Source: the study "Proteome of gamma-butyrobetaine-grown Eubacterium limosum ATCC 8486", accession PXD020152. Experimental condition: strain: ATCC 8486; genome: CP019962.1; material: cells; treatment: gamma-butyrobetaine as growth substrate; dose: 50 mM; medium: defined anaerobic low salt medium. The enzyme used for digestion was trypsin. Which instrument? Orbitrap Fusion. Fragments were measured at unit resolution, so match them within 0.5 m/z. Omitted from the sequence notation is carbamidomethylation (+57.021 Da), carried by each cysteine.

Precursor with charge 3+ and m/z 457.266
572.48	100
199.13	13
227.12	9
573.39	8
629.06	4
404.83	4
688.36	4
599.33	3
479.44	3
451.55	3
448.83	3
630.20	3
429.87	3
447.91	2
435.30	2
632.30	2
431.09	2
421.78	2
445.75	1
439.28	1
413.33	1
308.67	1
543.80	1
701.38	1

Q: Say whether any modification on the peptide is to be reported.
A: No, there is none to report.

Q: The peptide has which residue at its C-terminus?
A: Arginine (R).

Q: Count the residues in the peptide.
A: 12 amino acid residues.

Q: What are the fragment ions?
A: y7²⁺ = 429.87; y8²⁺ +V = 479.44; y10²⁺ +GE = 572.48; y11²⁺ +I = 629.06; b2 +LI = 227.12; y5-NH3 = 599.33; a2 = 199.13; precursor-H2O³⁺ = 451.55

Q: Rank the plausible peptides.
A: LIGEVIELRGDR [confident]

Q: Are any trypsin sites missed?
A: Uncut after R9; total 1.